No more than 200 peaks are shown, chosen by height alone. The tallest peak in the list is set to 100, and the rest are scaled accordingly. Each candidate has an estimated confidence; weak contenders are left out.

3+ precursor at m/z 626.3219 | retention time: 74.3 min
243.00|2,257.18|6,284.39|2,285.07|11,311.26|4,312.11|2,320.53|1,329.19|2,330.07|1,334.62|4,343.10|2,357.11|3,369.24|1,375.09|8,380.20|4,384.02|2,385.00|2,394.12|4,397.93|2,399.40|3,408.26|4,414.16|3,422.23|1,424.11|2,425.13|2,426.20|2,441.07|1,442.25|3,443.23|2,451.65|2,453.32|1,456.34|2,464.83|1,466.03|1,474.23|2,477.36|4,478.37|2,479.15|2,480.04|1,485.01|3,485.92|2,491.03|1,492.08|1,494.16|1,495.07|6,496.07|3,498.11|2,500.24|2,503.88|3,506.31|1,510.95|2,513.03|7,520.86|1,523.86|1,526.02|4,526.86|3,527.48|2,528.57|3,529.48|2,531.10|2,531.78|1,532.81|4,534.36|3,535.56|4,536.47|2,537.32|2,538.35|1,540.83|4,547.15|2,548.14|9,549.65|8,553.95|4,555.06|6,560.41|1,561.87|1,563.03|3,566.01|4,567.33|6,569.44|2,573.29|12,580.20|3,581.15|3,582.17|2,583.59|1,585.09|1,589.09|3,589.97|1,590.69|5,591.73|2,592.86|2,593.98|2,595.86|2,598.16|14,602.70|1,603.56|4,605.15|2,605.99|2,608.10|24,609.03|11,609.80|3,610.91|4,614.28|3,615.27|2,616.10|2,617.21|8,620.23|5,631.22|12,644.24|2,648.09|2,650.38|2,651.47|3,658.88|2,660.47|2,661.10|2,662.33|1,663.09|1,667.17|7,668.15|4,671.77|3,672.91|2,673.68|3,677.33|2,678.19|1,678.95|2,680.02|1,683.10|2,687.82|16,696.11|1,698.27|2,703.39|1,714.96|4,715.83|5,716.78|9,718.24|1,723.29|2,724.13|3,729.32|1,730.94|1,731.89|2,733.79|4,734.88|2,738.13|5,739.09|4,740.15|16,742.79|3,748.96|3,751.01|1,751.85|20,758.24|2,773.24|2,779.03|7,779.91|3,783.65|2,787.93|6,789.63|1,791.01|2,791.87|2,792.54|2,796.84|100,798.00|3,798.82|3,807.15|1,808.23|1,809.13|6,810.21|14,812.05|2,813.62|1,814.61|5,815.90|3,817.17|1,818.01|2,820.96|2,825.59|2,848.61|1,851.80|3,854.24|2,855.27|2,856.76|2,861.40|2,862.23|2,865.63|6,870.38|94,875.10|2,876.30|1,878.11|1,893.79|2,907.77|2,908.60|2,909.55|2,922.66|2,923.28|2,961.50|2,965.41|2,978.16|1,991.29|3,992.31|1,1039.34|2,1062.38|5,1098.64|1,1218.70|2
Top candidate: HFLNRFPSVYLQC[Nethylmaleimide]K
Match confidence: 99%
Lower-ranked matches: n/a
Calculated monoisotopic mass: 1875.9454 Da
Bond coverage: 9 of 13
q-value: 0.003
Organism: Mus musculus
Precursor neutral mass: 1875.944 Da
Stretches of unproven order: N4-F6, S8-V9, C13-K14
Peak annotations:
m/z 375.09: y2
m/z 965.41: y7
m/z 1062.38: y8
m/z 740.15: y11(2+)
m/z 796.84: y12(2+)
m/z 870.38: y13(2+)
m/z 285.07: b2
m/z 549.65: b9(2+)
m/z 631.22: b10(2+)
m/z 687.82: b11(2+)
m/z 751.85: b12(2+)
m/z 598.16: y4-H2O

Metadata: The digesting enzyme was trypsin. The mass spectrometer used was Orbitrap Fusion Lumos, with CID as the fragmentation method. MS2 resolution: low (0.5 m/z tolerance).